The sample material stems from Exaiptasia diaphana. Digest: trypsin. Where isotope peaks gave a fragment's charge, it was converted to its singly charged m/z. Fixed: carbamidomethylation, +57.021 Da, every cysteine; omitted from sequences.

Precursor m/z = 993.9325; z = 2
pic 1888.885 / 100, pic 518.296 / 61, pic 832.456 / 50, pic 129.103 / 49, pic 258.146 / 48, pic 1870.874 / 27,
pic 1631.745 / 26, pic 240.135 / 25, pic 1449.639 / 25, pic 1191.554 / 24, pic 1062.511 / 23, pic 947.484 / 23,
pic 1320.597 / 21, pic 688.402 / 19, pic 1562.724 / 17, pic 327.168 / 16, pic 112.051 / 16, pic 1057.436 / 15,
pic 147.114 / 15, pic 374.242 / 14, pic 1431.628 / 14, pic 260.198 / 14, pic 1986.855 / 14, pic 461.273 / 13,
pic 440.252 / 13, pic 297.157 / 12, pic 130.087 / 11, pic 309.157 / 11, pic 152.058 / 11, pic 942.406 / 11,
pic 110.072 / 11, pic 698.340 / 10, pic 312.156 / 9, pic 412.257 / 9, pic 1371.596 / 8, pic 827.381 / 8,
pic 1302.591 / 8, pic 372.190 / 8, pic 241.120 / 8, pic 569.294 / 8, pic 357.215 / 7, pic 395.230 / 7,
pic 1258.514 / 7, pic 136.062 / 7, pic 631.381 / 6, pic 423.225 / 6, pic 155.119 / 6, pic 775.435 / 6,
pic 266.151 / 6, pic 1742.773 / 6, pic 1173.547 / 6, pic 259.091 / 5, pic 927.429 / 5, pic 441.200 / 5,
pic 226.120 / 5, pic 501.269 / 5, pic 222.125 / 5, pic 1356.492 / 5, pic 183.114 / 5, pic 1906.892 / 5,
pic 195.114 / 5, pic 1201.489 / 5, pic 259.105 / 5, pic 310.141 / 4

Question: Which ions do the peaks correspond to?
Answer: y1 +K (147.114), y2 +L (260.198), y3 +N (374.242), y4 +S (461.273), y5 +G (518.296), y6 +I (631.381), y7 +G (688.402), y8 +S (775.435), y9 +G (832.456), y10 +D (947.484), y11 +D (1062.511), y12 +E (1191.554), y13 +E (1320.597), y14 +E (1449.639), y15 +I (1562.724), b2 +KE (258.146), b12 (1356.492), y1-18 (129.103), y1-17 (130.087), y3-17 (357.215), y5-17 (501.269), y12-18 (1173.547), y13-18 (1302.591), y14-18 (1431.628), y16-98 (1631.745), b2-18 (240.135), b2-17 (241.120), b3-98 (327.168), b4-98 (440.252), b5-98 (569.294), b6-98 (698.340), b7-98 (827.381), b8-98 (942.406), b9-98 (1057.436), b11-98 (1201.489), b12-98 (1258.514), b13-98 (1371.596), b17-98 (1742.773), precursor (1986.855), internal EE (259.091), internal GSN (259.105), internal IGSN (372.190)

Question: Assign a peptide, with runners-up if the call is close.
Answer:
1. KES[+79.9663]IEEEDDGSGIGSNLK 99%

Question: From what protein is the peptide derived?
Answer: dolichyl-diphosphooligosaccharide--protein glycotransferase (A0A913Y097), residues 489 to 506.

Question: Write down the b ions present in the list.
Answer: b2 and b12.